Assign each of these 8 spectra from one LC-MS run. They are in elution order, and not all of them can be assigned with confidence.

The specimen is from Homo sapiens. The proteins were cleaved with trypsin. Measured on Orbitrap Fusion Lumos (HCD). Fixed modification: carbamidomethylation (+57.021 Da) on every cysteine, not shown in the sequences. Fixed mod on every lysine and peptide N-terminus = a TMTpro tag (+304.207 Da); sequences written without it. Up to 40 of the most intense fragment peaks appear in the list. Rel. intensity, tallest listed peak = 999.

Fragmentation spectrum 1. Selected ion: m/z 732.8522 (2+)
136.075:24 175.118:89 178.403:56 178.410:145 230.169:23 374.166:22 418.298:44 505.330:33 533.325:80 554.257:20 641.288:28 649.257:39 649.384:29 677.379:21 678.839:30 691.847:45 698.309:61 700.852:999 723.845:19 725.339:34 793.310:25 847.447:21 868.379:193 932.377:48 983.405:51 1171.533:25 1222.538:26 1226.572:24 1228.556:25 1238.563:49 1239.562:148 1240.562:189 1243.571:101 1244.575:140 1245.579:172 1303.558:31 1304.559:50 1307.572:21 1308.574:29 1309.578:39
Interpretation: LDGSM[+15.9949]SYSER (90%)
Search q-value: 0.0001
Observed mass: 1463.690 Da
Fragment ions:
136.075  imm Y
175.118  y1
374.166  y3-NH3
418.298  b1
505.330  a2
533.325  b2
554.257  y4
641.288  y5
649.384  a4
677.379  b4
700.852  precursor-CH4SO++
723.845  precursor-H2O++
847.447  b6-CH4SO
868.379  y8-CH4SO
932.377  y8
983.405  y9-CH4SO

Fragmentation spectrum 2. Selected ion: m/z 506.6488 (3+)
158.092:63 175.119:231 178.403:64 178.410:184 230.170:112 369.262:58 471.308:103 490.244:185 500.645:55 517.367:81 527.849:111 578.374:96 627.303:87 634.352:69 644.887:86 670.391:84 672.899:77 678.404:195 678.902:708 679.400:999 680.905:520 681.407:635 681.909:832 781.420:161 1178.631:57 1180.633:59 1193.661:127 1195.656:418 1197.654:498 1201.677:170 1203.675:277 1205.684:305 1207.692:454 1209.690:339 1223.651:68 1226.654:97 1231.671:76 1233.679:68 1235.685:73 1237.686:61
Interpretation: KFGLTTSR (90%)
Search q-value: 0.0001
Observed mass: 1516.925 Da
Fragment ions:
158.092  y1-NH3
175.119  y1
369.262  b1++
471.308  b3++
500.645  precursor-H2O+++
527.849  b4++
578.374  b5++
634.352  y6
781.420  y7

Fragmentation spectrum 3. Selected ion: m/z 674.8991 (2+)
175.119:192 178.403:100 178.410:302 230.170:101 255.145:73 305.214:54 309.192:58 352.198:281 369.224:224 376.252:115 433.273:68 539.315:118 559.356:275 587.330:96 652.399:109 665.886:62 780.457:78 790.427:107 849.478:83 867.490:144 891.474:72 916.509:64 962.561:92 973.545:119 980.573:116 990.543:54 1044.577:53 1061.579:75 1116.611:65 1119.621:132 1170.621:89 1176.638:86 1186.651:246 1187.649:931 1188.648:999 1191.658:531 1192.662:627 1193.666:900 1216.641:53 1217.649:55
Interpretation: AYIQSLPPR (99%)
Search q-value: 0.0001
Observed mass: 1347.784 Da
Fragment ions:
175.119  y1
255.145  y2-NH3
305.214  intact tag
352.198  y3-NH3
369.224  y3
376.252  b1
539.315  b2
652.399  b3
780.457  b4
849.478  b5-H2O
867.490  b5
962.561  b6-H2O
973.545  y8
980.573  b6

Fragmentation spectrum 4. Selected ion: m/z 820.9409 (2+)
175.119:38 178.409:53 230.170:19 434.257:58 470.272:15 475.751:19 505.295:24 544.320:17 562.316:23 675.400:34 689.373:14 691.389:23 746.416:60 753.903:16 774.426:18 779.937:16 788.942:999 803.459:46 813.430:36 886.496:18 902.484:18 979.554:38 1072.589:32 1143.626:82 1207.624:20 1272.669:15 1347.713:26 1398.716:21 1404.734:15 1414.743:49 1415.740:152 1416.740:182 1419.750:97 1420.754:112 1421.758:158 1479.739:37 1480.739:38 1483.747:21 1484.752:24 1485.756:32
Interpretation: EAGLQM[+15.9949]FGQLAR (90%)
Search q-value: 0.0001
Observed mass: 1639.867 Da
Fragment ions:
175.119  y1
434.257  b1
470.272  y4-NH3
505.295  b2
544.320  y5
562.316  b3
675.400  b4
691.389  y6
774.426  y7-CH4SO
788.942  precursor-CH4SO++
803.459  b5
886.496  b6-CH4SO
902.484  y8-CH4SO
1072.589  y10-CH4SO
1143.626  y11-CH4SO
1207.624  y11

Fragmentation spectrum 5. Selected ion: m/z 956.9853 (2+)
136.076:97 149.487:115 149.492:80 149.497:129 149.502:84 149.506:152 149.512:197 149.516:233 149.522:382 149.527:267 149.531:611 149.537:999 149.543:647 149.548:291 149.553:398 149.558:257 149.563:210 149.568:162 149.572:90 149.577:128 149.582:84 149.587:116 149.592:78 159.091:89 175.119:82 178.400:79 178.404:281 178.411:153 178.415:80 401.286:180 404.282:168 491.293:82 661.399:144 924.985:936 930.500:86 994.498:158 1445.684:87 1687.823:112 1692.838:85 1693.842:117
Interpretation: VQQACEM[+15.9949]VMDILR (50%) or VQQACEMVM[+15.9949]DILR (40%)
Observed mass: 1911.956 Da
Fragment ions, taking the likeliest candidate:
175.119  y1
401.286  y3
404.282  b1
924.985  precursor-CH4SO++
1445.684  y12-CH4SO

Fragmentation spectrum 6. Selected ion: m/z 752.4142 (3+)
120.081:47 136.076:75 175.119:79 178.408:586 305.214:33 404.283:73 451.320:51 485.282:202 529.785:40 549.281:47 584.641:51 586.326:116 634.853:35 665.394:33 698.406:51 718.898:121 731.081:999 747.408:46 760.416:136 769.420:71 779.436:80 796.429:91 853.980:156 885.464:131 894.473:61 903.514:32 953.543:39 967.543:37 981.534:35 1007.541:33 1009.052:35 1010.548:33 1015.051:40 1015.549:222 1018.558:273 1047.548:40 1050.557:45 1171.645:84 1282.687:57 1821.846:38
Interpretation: VFNNISFLRPVDVQM[+15.9949]R (90%)
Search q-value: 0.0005
Observed mass: 2254.221 Da
Fragment ions:
120.081  imm F
175.119  y1
305.214  intact tag
404.283  b1
485.282  y4-CH4SO
549.281  y4
665.394  b3
698.406  b9++
731.081  precursor-CH4SO+++
779.436  b4
796.429  y7-CH4SO
853.980  b12++
903.514  b13++
967.543  b14++

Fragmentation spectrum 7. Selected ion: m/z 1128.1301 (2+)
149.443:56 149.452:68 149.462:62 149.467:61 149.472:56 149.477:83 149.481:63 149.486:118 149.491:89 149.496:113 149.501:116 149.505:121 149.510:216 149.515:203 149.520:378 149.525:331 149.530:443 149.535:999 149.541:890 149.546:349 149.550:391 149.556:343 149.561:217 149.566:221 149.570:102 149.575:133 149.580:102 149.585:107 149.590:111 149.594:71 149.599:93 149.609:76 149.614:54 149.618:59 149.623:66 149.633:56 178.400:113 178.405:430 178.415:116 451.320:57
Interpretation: ELEQSLASWTQNLK (60%)
Observed mass: 2254.246 Da
Fragment ions:
451.320  y1

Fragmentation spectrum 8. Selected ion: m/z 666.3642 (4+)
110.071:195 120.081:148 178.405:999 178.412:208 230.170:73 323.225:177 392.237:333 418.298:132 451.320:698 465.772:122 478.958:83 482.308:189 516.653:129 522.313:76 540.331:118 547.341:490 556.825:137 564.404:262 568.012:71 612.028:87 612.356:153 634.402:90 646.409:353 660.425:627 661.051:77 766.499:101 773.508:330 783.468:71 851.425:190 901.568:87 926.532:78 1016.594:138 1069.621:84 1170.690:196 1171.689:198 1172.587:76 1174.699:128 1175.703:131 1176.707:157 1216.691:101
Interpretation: IELIQDFEM[+15.9949]PTVCTTIK (99%)
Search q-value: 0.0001
Observed mass: 2661.428 Da
Fragment ions:
120.081  imm F
418.298  b1
451.320  y1
547.341  b2
564.404  y2
612.356  y8++
660.425  b3
766.499  y4
773.508  b4
901.568  b5
926.532  y5
1016.594  b6